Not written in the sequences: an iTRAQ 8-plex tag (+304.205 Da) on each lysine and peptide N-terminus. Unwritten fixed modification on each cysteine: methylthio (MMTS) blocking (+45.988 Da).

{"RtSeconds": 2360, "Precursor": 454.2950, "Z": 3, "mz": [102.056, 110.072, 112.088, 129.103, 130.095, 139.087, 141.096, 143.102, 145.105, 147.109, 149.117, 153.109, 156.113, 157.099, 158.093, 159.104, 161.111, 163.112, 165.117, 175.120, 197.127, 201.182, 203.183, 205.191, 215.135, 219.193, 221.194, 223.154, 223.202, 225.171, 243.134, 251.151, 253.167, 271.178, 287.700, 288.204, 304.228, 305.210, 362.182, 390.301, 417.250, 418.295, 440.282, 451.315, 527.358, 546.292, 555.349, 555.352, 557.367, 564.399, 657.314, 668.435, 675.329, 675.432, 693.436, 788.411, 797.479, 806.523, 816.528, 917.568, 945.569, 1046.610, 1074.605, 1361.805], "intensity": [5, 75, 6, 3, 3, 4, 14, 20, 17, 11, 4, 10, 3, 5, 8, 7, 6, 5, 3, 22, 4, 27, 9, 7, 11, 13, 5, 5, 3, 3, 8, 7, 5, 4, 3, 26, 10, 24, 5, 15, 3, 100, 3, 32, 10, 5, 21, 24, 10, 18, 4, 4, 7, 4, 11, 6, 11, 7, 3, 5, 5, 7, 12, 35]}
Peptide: unassigned
Measured neutral mass: 1359.863 Da

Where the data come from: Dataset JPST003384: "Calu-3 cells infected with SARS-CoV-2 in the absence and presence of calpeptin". In terms of species, the sample is from Homo sapiens. enzyme=trypsin. Instrument used: TripleTOF 5600.